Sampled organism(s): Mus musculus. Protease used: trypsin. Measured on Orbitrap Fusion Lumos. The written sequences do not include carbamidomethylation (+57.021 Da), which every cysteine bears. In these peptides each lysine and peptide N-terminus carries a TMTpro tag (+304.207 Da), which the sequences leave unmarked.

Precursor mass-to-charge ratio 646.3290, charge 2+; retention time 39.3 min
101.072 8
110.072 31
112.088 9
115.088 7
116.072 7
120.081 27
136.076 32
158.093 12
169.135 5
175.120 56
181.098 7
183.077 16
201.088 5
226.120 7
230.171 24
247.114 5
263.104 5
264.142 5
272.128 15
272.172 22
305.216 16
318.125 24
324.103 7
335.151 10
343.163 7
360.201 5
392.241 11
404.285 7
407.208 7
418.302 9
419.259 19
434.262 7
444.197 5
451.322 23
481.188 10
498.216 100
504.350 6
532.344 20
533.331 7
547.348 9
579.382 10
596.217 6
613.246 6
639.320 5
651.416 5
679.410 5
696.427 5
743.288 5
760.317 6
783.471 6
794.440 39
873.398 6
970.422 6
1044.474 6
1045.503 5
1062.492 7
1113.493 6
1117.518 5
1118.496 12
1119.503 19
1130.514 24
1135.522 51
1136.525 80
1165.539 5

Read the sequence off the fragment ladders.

Neutral precursor mass: 1290.643 Da, from m/z 646.3290 at charge 2+.

For the y series, read from the C-terminus and start from water plus a proton (19.018):
y1 175.120: +156.102 = R
y2 335.151: +160.031 = C(+57.02)
y3 498.216: +163.065 = Y
y4 613.246: +115.030 = D
y5 760.317: +147.071 = F
y6 873.398: +113.081 = L/I
Step from the final y ion to the whole peptide (MH+): 418.25 = N with the terminal +304.21

b fragments, read from the N-terminus, starting with one proton (1.007):
b1 419.259: +418.252 = N with the terminal +304.21
b2 532.344: +113.085 = L/I
b3 679.410: +147.066 = F
b4 794.440: +115.030 = D
The last b ion falls 479.20 short of MH+ minus water, which corresponds to a stretch of undetermined residues

We match the spectrum to NIFDYCR, calculated mass 1290.635 Da. The mass differences alone cannot distinguish L from I.

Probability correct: 0.99
Fragment annotation: y1 at 175.120 | y2 at 335.151 | y3 at 498.216 | y4 at 613.246 | y5 at 760.317 | y6 at 873.398 | b1 at 419.259 | b2 at 532.344 | b3 at 679.410 | b4 at 794.440 | y1-NH3 at 158.093 | y2-NH3 at 318.125 | y3-NH3 at 481.188 | y4-NH3 at 596.217 | y5-NH3 at 743.288 | a2 at 504.350 | a3 at 651.416 | internal-FD at 263.104 | internal-YC at 324.103 | immonium R-NH3 at 112.088 | immonium F at 120.081 | immonium Y at 136.076 | cleaved tag at 305.216